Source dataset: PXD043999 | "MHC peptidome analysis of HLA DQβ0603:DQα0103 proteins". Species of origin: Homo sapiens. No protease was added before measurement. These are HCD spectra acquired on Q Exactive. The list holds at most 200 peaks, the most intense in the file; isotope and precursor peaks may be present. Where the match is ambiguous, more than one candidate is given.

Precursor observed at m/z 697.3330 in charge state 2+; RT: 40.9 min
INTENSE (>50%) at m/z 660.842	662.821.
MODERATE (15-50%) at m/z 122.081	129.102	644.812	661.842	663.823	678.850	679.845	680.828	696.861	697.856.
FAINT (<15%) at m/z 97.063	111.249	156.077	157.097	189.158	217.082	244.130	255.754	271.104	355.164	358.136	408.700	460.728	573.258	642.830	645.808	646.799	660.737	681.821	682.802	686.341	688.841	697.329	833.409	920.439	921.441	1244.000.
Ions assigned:
| m/z | ion |
|---|---|
| 129.102 | a2 |
| 156.077 | y1 |
| 157.097 | b2 |
| 244.130 | b3 |
| 271.104 | y2 |
| 355.164 | b4-H2O |
| 358.136 | y3 |
| 408.700 | y7-NH3++ |
| 460.728 | y8++ |
| 573.258 | y5 |
| 686.341 | y6 |
| 697.329 | precursor++ |
| 833.409 | y7 |
| 920.439 | y8 |
| 921.441 | y8 isotope |
ID: GVSETSFLSKSDH (confidence 0.99)
Mods: none | Calculated monoisotopic mass: 1392.6521 Da | Matched intensity: 20% | Bond coverage: 9 of 12 | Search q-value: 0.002 | Observed mass: 1392.651 Da